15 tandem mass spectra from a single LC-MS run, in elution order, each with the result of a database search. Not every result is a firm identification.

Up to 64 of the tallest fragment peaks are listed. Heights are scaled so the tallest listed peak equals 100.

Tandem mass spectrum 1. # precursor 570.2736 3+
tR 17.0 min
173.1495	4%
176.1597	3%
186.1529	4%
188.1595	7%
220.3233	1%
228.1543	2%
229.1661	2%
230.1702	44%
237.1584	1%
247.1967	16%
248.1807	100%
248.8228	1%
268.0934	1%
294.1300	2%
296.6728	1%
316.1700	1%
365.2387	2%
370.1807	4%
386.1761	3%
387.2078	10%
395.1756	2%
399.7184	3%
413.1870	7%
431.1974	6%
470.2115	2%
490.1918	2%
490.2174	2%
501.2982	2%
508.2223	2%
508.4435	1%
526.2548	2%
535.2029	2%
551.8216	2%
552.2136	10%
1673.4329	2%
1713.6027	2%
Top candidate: unassigned

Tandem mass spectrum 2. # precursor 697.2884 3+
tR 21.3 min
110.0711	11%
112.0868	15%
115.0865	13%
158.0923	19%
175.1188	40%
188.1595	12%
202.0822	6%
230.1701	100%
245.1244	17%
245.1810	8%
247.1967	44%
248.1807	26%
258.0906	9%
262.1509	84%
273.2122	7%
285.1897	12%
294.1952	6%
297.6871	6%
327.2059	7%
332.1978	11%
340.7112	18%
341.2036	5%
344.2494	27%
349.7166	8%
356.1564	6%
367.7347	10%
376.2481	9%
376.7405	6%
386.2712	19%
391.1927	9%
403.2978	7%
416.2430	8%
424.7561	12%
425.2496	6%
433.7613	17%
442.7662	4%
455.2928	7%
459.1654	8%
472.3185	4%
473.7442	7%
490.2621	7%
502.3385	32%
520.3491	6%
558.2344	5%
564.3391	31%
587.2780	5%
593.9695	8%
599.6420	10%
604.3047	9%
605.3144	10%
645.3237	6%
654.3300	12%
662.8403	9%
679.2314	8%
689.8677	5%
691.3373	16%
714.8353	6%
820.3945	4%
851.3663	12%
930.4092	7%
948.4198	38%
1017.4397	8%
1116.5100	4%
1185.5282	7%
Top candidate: unidentified

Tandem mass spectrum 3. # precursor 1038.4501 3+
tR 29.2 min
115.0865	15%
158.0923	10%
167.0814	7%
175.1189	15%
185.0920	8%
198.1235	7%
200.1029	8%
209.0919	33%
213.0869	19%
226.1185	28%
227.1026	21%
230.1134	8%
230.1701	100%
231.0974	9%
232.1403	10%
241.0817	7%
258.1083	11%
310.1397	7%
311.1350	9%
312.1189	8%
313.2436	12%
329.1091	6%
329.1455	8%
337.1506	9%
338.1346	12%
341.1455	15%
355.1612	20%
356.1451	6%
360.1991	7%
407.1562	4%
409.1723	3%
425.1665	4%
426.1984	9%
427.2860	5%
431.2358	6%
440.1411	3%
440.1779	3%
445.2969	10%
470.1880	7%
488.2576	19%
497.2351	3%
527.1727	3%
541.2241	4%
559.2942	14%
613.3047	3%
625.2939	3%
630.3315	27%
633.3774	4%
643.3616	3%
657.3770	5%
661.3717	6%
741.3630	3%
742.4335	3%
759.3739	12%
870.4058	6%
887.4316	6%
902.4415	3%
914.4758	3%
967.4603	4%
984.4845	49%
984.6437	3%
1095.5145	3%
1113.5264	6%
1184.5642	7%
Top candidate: (+42.01)-TTESGSDSES(+79.97)K(+229.16)PDQEAEPQEAAGAQGR (prob. 20%) / (+42.01)-TTESGSDS(+79.97)ESK(+229.16)PDQEAEPQEAAGAQGR (prob. 15%) / (+42.01)-TT(+79.97)ESGSDSESK(+229.16)PDQEAEPQEAAGAQGR (prob. 15%) / (+42.01)-TTESGS(+79.97)DSESK(+229.16)PDQEAEPQEAAGAQGR (prob. 15%)
The doubt is over which residue is modified.
Peak annotations, taking the likeliest candidate: [(175.1189, "y1+"), (232.1403, "y2+"), (360.1991, "y3+"), (431.2358, "y4+"), (488.2576, "y5+"), (559.2942, "y6+"), (630.3315, "y7+"), (759.3739, "y8+"), (887.4316, "y9+"), (984.4845, "y10+"), (1113.5264, "y11+"), (1184.5642, "y12+"), (158.0923, "y1-NH3+"), (613.3047, "y7-NH3+"), (741.3630, "y8-H2O+"), (870.4058, "y9-NH3+"), (967.4603, "y10-NH3+"), (1095.5145, "y11-H2O+"), (227.1026, "b2-H2O+"), (356.1451, "b3-H2O+"), (200.1029, "AAG internal"), (311.1350, "QEA-H2O internal"), (329.1455, "QEA internal"), (337.1506, "EPQ-H2O internal"), (341.1455, "PDQ internal"), (355.1612, "EPQ internal"), (426.1984, "AEPQ internal"), (470.1880, "PDQE internal"), (497.2351, "PQEAA internal"), (541.2241, "PDQEA internal"), (230.1701, "cleaved tag")]

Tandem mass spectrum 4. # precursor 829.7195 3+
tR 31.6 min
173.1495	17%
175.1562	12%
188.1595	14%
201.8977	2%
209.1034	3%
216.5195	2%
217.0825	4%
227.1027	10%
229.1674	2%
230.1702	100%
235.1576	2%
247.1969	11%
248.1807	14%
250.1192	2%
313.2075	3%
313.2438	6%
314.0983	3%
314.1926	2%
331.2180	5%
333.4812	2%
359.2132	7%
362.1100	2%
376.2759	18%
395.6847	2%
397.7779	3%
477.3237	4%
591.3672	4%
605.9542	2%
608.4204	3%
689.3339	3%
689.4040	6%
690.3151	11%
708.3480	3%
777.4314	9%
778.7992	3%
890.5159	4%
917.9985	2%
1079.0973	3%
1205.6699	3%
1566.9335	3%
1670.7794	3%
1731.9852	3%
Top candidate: no reliable match

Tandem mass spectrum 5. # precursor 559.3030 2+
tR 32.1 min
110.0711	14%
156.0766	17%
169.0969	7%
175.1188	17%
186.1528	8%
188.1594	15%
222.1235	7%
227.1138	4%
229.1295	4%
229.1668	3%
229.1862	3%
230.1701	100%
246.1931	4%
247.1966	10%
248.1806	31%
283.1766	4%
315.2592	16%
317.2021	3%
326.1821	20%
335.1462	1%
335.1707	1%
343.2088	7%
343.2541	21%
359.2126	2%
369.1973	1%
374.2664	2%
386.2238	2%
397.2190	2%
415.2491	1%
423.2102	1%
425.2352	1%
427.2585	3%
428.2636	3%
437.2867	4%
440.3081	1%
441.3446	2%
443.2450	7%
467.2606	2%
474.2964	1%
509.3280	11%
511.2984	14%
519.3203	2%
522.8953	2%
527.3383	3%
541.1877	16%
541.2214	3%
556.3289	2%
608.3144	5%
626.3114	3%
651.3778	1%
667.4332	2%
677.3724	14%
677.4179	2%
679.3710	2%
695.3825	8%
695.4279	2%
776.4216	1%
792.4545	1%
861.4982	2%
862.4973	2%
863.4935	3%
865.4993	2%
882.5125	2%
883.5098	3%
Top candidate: (+229.16)-LPS(+79.97)PAPAR (prob. 75%)
Peak annotations: [(175.1188, "y1+"), (343.2088, "y3+"), (511.2984, "y5+"), (343.2541, "b1+"), (440.3081, "b2+"), (229.1295, "y2-NH3+"), (326.1821, "y3-NH3+"), (397.2190, "y4-NH3+"), (677.3724, "y7-H3PO4+"), (509.3280, "b3-H3PO4+"), (677.4179, "b5-H3PO4+"), (315.2592, "a1+"), (230.1701, "cleaved tag")]

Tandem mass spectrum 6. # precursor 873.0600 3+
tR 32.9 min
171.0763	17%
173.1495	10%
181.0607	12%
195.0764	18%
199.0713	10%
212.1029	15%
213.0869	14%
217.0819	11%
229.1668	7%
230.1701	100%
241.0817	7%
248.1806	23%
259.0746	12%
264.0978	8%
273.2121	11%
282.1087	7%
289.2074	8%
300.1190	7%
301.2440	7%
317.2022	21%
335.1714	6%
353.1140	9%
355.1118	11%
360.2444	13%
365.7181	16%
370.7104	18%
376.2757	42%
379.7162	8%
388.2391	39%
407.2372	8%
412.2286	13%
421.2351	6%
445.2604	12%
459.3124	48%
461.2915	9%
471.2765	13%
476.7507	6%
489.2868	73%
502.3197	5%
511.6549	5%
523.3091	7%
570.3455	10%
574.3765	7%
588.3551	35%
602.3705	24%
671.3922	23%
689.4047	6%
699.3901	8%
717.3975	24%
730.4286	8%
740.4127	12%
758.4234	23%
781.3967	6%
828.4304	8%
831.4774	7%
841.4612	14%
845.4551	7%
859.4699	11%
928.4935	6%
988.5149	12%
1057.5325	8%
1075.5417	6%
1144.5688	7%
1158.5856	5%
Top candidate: (+229.16)-SATLSS(+79.97)TESTASEM(+15.99)QEEM(+15.99)K(+229.16) (prob. 75%) / (+229.16)-SATLS(+79.97)STESTASEM(+15.99)QEEM(+15.99)K(+229.16) (prob. 10%) / (+229.16)-SATLSST(+79.97)ESTASEM(+15.99)QEEM(+15.99)K(+229.16) (prob. 5%)
The doubt is over which residue is modified.
Peak annotations, taking the likeliest candidate: [(376.2757, "y1+"), (523.3091, "y2+"), (781.3967, "y4+"), (317.2022, "b1+"), (388.2391, "b2+"), (489.2868, "b3+"), (602.3705, "b4+"), (689.4047, "b5+"), (459.3124, "y2-CH4SO+"), (588.3551, "y3-CH4SO+"), (717.3975, "y4-CH4SO+"), (845.4551, "y5-CH4SO+"), (471.2765, "b3-H2O+"), (671.3922, "b5-H2O+"), (758.4234, "b6-H3PO4+"), (859.4699, "b7-H3PO4+"), (988.5149, "b8-H3PO4+"), (1075.5417, "b9-H3PO4+"), (289.2074, "a1+"), (360.2444, "a2+"), (461.2915, "a3+"), (574.3765, "a4+"), (230.1701, "cleaved tag")]

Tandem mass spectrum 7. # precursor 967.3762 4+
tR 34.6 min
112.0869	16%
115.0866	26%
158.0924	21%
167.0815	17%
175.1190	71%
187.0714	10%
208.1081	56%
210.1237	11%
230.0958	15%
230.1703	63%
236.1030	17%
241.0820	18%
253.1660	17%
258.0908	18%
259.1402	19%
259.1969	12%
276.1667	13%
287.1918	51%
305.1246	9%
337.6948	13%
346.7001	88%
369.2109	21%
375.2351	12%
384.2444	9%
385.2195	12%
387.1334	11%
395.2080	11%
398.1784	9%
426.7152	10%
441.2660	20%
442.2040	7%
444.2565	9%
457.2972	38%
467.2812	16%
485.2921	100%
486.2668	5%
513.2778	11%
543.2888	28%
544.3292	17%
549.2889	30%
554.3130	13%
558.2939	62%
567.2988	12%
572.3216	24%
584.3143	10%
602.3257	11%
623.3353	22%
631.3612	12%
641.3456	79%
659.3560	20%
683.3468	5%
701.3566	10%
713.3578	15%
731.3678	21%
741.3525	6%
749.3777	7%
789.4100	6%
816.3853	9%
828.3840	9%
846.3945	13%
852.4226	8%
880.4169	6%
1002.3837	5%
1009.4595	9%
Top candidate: unknown

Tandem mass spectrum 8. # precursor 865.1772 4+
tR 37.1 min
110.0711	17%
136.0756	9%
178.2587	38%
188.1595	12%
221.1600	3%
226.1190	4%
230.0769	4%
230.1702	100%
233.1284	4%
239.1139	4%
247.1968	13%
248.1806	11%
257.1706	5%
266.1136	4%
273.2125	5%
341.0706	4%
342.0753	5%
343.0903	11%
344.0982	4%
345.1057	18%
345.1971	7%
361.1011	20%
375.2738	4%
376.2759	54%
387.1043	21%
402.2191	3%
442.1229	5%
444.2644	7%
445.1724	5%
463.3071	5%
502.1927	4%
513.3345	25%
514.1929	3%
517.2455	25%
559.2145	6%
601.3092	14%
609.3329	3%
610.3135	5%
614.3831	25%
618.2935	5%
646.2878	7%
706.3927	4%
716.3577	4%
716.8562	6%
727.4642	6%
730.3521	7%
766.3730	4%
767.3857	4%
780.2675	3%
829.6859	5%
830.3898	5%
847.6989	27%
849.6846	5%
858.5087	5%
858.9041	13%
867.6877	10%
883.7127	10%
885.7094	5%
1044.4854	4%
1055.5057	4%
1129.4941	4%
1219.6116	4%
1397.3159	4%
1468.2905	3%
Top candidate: unidentified

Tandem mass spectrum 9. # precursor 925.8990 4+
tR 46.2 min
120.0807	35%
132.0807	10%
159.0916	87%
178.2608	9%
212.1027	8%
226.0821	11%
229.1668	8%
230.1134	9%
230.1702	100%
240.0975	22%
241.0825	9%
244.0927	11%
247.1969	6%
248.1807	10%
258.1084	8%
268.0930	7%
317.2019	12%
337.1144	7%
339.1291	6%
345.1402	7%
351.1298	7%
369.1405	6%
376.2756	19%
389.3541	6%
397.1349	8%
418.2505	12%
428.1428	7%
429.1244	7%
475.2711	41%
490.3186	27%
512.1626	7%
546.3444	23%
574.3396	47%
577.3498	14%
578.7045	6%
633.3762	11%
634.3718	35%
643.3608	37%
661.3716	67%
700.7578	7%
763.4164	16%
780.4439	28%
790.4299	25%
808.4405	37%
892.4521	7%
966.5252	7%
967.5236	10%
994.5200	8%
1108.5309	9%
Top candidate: (+229.16)-STGVSFWT(+79.97)QDSDENEQEQQSDTEEGSNK(+229.16) (prob. 45%) / (+229.16)-STGVSFWTQDS(+79.97)DENEQEQQSDTEEGSNK(+229.16) (prob. 30%) / (+229.16)-STGVSFWTQDSDENEQEQQS(+79.97)DTEEGSNK(+229.16) (prob. 20%)
The doubt is over which residue is modified.
Peak annotations, taking the likeliest candidate: [(376.2756, "y1+"), (490.3186, "y2+"), (577.3498, "y3+"), (634.3718, "y4+"), (763.4164, "y5+"), (892.4521, "y6+"), (1108.5309, "y8+"), (317.2019, "b1+"), (418.2505, "b2+"), (475.2711, "b3+"), (574.3396, "b4+"), (661.3716, "b5+"), (808.4405, "b6+"), (994.5200, "b7+"), (643.3608, "b5-H2O+"), (790.4299, "b6-H2O+"), (546.3444, "a4+"), (633.3762, "a5+"), (780.4439, "a6+"), (966.5252, "a7+"), (230.1134, "EQ-CO internal"), (240.0975, "EQ-H2O internal"), (244.0927, "QD internal"), (258.1084, "EQ internal"), (120.0807, "F immonium"), (159.0916, "W immonium"), (230.1702, "cleaved tag")]

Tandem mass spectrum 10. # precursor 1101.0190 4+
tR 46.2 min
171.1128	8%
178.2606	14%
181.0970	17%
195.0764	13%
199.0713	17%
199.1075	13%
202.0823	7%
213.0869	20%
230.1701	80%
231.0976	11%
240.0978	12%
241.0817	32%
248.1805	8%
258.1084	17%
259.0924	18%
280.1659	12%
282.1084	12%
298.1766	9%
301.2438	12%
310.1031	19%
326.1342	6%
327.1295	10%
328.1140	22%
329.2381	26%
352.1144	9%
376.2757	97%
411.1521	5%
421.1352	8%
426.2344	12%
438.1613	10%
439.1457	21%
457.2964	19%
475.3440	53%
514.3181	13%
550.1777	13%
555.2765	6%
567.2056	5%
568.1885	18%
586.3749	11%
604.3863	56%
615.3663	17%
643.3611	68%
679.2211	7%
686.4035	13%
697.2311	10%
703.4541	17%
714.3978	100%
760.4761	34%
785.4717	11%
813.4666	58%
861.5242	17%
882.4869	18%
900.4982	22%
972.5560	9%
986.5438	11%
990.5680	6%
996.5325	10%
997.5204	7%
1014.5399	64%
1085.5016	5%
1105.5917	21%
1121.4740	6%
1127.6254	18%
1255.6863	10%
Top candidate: no confident match

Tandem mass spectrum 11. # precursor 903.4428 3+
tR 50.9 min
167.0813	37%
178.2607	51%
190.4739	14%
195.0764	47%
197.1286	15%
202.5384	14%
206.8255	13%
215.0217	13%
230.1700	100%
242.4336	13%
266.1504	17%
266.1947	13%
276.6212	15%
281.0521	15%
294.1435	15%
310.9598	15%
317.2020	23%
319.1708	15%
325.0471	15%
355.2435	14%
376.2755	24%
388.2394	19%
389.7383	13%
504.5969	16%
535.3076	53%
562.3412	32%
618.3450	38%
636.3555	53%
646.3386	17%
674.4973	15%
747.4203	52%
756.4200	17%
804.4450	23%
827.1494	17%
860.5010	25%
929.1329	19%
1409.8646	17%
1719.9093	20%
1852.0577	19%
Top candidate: (+229.16)-SAFTPAT(+79.97)ATGSS(+79.97)PSPVLGQGEK(+229.16) (prob. 20%) / (+229.16)-SAFTPATATGSS(+79.97)PS(+79.97)PVLGQGEK(+229.16) (prob. 15%) / (+229.16)-SAFTPAT(+79.97)ATGSSPS(+79.97)PVLGQGEK(+229.16) (prob. 15%) / (+229.16)-SAFTPATAT(+79.97)GSS(+79.97)PSPVLGQGEK(+229.16) (prob. 10%)
The doubt is over which residue is modified.
Peak annotations, taking the likeliest candidate: [(376.2755, "y1+"), (562.3412, "y3+"), (747.4203, "y5+"), (860.5010, "y6+"), (317.2020, "b1+"), (388.2394, "b2+"), (535.3076, "b3+"), (636.3555, "b4+"), (804.4450, "b6+"), (618.3450, "b4-H2O+"), (230.1700, "cleaved tag")]

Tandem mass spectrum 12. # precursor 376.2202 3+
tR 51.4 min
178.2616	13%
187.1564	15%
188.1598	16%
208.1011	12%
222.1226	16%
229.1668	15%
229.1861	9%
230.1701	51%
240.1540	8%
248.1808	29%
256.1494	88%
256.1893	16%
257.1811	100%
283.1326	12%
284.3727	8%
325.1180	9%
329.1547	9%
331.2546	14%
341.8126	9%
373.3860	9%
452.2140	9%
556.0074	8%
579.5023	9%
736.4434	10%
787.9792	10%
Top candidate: unassigned

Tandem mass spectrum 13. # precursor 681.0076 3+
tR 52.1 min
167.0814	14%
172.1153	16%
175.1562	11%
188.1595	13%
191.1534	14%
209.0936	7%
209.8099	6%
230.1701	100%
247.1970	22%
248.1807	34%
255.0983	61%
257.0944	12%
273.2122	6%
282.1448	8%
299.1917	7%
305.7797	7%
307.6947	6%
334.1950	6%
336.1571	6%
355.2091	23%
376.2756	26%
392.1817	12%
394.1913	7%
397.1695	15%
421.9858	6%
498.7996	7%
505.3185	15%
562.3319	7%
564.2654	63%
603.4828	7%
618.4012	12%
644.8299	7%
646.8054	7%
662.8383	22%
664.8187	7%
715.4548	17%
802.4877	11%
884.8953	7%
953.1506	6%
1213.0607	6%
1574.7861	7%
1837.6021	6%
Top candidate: (+229.16)-S(+79.97)PSLS(+79.97)PSPPSPLEK(+229.16) (prob. 70%) / (+229.16)-S(+79.97)PSLSPS(+79.97)PPSPLEK(+229.16) (prob. 15%) / (+229.16)-S(+79.97)PS(+79.97)LSPSPPSPLEK(+229.16) (prob. 10%)
The doubt is over which residue is modified.
Peak annotations, taking the likeliest candidate: [(376.2756, "y1+"), (505.3185, "y2+"), (618.4012, "y3+"), (715.4548, "y4+"), (802.4877, "y5+"), (498.7996, "y7++"), (397.1695, "b1+"), (230.1701, "cleaved tag")]

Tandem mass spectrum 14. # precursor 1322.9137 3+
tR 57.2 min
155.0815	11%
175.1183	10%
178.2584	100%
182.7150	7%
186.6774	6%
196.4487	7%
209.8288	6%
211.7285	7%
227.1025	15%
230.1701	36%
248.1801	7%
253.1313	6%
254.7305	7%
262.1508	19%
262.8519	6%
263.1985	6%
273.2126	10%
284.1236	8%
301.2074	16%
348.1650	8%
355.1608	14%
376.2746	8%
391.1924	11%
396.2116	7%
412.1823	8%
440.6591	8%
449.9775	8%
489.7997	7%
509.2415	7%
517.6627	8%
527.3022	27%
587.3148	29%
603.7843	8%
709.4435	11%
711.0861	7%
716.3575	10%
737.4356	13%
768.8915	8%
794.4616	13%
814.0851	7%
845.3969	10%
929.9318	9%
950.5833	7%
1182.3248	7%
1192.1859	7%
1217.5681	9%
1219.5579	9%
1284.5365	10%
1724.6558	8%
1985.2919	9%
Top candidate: (+229.16)-APEPLGPADQS(+79.97)ELGPEQLEAEVGES(+79.97)SDEEPVESR (prob. 35%) / (+229.16)-APEPLGPADQS(+79.97)ELGPEQLEAEVGESS(+79.97)DEEPVESR (prob. 35%) / (+229.16)-APEPLGPADQSELGPEQLEAEVGES(+79.97)S(+79.97)DEEPVESR (prob. 20%)
The doubt is over which residue is modified.
Peak annotations, taking the likeliest candidate: [(175.1183, "y1+"), (262.1508, "y2+"), (391.1924, "y3+"), (587.3148, "y5+"), (716.3575, "y6+"), (845.3969, "y7+"), (301.2074, "b1+"), (527.3022, "b3+"), (737.4356, "b5+"), (794.4616, "b6+"), (273.2126, "a1+"), (709.4435, "a5+"), (284.1236, "PAD internal"), (355.1608, "PEQ internal"), (412.1823, "PADQ internal"), (230.1701, "cleaved tag")]

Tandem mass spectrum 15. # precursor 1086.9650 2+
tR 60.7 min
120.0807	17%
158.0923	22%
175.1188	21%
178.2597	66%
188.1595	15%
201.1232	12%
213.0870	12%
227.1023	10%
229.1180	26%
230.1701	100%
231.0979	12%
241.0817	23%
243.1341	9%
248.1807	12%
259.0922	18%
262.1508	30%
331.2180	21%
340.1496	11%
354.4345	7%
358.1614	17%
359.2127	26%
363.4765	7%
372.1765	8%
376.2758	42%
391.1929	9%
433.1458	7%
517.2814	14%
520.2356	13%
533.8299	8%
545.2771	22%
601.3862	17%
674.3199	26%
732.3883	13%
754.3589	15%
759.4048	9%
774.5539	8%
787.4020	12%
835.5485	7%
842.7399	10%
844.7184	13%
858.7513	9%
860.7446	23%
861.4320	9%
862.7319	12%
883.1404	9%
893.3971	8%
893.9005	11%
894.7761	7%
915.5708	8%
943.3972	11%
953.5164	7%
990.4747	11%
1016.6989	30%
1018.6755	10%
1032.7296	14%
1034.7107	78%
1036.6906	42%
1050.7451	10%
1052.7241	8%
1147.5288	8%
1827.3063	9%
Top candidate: no reliable match

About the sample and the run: The sample was taken from Homo sapiens. The study asks how the orphan receptor GPR146 shapes protein abundance and phosphorylation signalling in human SGBS preadipocytes. Control and GPR146 knockdown cells (three replicates each) were multiplexed with TMT6plex and analysed as total proteome input and as TiO2-enriched phosphopeptides, each fractionated by high-pH reversed phase. Recorded for this sample: strain: SGBS; material: preadipocyte cells; extract: TiO2-enriched phosphopeptides; multiplexed conditions: control and GPR146 knockdown, 3 replicates each. Cleavage enzyme: trypsin. Instrument used: Orbitrap Fusion Lumos. Fragmentation used: HCD.